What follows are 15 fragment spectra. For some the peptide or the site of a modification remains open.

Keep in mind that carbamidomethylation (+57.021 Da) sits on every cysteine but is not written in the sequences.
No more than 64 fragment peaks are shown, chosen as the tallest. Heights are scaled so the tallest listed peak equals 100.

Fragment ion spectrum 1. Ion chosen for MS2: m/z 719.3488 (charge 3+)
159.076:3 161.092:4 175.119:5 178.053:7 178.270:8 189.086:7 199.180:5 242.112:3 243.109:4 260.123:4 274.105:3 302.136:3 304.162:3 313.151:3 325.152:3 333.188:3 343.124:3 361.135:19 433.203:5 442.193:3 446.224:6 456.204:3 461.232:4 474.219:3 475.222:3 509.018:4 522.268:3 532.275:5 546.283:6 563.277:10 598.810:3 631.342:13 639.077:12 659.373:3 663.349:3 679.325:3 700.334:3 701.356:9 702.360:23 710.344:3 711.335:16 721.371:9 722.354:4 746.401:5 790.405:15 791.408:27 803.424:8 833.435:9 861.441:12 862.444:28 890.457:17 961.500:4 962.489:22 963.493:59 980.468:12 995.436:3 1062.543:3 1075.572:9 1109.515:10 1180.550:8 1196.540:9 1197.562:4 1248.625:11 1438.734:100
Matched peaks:
461.232 y4
532.275 y5
631.342 y6
803.424 y8
890.457 y9
961.500 y10
1062.543 y11
159.076 b2
260.123 b3
475.222 b5
711.335 y15-NH3²⁺
242.112 b3-H2O
700.334 b8-H2O
Best hit: GTTTNATATSTSTASTAVADAQK
Conf.: highly likely
Mods: none
Share of listed intensity explained: 14%
Residues whose order the peaks leave open: G1-T2, T4-N5, A6-S12, T16-A17, D20-K23

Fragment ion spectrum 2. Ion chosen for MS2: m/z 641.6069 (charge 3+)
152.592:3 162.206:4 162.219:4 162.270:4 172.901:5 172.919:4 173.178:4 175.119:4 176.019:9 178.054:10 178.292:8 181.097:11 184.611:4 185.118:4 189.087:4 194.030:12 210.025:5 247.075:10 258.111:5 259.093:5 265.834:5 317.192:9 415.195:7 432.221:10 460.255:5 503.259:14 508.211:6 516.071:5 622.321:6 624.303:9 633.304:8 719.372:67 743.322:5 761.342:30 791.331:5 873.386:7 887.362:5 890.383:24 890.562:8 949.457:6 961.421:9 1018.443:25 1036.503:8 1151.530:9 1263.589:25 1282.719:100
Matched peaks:
175.119 y1
317.192 y3
432.221 y4
503.259 y5
761.342 y7
890.383 y8
961.421 y9
1018.443 y10
415.195 y4-NH3
743.322 y7-H2O
887.362 b8-H2O
508.211 b10-H2O²⁺
Best hit: ECKDGSEVGAEEEADAAR
Conf.: highly likely
Mods: only the fixed ones
Share of listed intensity explained: 28%
Residues whose order the peaks leave open: E1-V8

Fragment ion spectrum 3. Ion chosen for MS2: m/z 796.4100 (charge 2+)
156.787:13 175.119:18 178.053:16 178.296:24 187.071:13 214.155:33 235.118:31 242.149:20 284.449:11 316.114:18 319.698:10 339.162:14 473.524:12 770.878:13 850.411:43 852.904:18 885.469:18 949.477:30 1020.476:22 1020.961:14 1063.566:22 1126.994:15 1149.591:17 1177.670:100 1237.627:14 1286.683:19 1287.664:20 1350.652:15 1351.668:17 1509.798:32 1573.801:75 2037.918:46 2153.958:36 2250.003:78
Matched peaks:
175.119 y1
850.411 y7
949.477 y8
1149.591 y10
1350.652 y12
242.149 b2
339.162 b3-NH3
214.155 a2
Best hit: QINSSLVDSNM(ox)LVR
Conf.: highly likely
Mods: oxidation on M11
Share of listed intensity explained: 21%
Residues whose order the peaks leave open: Q1-I2, N3-S4, S5-L6, D8-V13

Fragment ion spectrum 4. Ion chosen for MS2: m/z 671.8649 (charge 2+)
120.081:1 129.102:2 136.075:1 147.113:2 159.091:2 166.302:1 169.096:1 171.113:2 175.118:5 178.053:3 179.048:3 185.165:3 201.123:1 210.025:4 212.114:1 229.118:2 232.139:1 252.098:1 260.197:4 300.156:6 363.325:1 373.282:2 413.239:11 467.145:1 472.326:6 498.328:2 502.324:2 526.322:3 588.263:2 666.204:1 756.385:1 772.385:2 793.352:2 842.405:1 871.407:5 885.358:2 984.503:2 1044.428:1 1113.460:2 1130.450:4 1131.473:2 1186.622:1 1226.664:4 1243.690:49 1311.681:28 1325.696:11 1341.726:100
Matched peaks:
175.118 y1
171.113 b2
300.156 b3
413.239 b4
526.322 b5
498.328 a5
136.075 Imm-Y
Best hit: LGELLHEGRYR
Conf.: more likely than not

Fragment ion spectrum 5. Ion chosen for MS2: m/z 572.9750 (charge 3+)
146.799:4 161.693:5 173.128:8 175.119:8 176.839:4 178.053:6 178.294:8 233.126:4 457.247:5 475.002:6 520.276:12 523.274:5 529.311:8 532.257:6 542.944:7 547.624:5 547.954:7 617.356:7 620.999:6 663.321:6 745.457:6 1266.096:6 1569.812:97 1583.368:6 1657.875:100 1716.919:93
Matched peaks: none made
Best hit: no peptide assigned

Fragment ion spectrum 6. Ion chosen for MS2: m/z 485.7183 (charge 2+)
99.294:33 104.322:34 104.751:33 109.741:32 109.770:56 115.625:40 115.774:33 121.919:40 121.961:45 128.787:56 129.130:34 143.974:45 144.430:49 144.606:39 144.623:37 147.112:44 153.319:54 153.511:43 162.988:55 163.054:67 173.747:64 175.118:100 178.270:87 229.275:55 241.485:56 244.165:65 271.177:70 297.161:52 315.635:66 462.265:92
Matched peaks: none made
Best hit: unidentified

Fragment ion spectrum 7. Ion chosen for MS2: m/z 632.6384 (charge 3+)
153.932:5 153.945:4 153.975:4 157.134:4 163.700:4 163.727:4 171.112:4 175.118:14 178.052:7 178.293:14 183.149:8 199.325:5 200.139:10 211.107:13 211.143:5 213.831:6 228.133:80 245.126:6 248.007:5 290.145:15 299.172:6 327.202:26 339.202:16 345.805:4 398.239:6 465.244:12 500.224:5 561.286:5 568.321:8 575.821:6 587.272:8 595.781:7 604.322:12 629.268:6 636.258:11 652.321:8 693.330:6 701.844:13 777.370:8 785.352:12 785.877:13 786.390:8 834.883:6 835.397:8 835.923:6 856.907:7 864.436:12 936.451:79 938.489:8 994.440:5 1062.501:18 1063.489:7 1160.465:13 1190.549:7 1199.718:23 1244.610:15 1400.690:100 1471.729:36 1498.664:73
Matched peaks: none made
Best hit: none found

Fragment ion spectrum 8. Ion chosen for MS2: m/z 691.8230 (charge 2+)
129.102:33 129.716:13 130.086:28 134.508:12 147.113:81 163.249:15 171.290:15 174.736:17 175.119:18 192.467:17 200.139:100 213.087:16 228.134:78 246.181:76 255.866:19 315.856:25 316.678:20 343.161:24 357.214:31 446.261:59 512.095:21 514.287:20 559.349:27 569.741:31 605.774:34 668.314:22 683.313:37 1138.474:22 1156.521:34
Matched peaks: none made
Best hit: unidentified

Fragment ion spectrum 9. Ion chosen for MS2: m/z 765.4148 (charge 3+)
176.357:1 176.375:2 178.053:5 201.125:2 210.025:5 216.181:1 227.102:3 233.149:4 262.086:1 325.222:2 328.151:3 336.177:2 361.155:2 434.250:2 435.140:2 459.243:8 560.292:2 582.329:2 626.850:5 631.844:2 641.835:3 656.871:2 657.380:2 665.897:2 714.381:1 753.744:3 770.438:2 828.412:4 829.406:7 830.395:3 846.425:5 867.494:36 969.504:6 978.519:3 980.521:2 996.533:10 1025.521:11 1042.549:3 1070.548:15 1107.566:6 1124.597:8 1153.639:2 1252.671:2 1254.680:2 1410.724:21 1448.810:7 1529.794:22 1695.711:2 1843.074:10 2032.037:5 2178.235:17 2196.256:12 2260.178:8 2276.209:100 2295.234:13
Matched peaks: none made
Best hit: unknown

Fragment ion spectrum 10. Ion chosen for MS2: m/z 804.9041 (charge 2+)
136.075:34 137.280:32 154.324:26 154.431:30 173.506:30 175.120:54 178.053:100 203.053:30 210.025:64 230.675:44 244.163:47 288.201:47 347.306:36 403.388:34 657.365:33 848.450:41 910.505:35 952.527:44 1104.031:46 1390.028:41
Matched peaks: none made
Best hit: unidentified

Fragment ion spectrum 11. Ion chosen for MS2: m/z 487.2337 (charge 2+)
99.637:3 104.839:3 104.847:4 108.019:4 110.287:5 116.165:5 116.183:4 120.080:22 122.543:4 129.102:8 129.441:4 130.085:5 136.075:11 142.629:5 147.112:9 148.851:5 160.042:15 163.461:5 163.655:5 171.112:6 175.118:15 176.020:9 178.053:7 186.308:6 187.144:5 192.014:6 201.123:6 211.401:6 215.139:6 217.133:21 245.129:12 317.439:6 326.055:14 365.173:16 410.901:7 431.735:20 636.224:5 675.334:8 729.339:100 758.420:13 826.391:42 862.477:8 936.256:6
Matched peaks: none made
Best hit: no peptide assigned

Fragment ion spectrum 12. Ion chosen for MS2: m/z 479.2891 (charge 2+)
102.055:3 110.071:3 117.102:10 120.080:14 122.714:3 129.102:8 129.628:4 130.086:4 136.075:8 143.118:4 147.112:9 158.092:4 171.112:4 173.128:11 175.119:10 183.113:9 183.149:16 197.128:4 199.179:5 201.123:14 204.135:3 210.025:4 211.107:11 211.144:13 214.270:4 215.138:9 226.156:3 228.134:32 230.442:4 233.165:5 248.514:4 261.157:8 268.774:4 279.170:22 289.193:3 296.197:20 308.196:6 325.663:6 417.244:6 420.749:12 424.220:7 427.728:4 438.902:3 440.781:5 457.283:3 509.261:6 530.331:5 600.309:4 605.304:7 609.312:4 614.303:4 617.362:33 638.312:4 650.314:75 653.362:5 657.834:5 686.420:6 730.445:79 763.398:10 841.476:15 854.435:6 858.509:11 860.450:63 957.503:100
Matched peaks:
175.119 y1
417.244 y3
530.331 y4
617.362 y5
730.445 y6
858.509 y7
228.134 b2
158.092 y1-NH3
841.476 y7-NH3
420.749 y7-H2O²⁺
211.107 b2-NH3
102.055 Imm-E
Best hit: VQLSLLER
Conf.: highly likely
Mods: none
Share of listed intensity explained: 28%
Residues whose order the peaks leave open: L6-E7

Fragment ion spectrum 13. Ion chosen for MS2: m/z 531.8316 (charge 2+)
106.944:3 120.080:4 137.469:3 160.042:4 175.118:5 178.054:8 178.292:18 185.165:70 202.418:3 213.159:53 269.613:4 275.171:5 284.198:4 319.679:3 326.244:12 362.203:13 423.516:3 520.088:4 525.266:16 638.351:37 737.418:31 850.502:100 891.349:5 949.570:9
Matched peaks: none made
Best hit: unidentified

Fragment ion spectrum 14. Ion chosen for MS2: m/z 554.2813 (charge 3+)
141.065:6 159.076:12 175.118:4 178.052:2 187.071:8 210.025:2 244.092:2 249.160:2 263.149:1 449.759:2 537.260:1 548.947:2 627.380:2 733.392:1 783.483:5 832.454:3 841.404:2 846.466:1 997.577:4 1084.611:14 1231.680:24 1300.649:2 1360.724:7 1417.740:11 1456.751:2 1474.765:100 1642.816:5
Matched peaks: none made
Best hit: unknown

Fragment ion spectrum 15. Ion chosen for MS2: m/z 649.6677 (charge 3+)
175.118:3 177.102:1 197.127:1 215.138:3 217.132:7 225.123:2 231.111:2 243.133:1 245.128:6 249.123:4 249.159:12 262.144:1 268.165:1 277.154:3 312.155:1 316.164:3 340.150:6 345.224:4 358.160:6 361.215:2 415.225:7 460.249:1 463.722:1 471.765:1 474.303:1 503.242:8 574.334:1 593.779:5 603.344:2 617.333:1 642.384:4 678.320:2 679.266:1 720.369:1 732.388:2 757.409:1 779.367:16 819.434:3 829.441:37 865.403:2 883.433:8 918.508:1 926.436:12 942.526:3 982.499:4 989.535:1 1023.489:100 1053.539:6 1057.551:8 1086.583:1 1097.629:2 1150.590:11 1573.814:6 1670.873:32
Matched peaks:
262.144 y2
361.215 y3
642.384 y6
757.409 y7
1573.814 y14
1670.873 y15
415.225 y4-NH3
249.123 a2
Best hit: EFPGFLENQKDPLAVDK
Conf.: about even

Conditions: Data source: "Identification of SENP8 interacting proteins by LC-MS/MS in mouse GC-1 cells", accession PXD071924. Sample source (organism): Mus musculus. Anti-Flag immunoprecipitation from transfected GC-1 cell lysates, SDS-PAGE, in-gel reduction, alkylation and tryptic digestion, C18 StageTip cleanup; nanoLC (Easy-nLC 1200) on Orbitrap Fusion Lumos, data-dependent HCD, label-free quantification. The sample was digested using trypsin. Spectrometer: Orbitrap Fusion Lumos. Multiply charged fragments may be listed at their singly charged m/z, since the data were charge-deconvoluted.